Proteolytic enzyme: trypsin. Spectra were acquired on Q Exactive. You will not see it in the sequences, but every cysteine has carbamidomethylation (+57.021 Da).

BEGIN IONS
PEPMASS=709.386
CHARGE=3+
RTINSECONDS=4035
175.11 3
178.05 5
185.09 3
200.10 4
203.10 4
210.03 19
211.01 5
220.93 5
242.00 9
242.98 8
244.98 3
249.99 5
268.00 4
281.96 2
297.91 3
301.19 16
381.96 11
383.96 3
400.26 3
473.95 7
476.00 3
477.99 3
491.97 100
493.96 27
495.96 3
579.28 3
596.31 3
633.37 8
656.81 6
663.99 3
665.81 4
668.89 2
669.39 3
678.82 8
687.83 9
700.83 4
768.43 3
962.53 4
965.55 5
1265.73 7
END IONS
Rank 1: TTTSTVAQAPAQDNVLKVPGK - probable, 90%
Modified residues: none | Molecular formula: C91H156N26O32 | Explained intensity: 17%
Fragment annotation: a2 (175.11) | b2-H2O (185.09) | b2 (203.10) | y3 (301.19) | y4 (400.26) | y12 2+ (633.37) | y13 2+ (668.89) | y13 2+ isotope (669.39) | y15 2+ (768.43) | y19 2+ (962.53) | y12 (1265.73)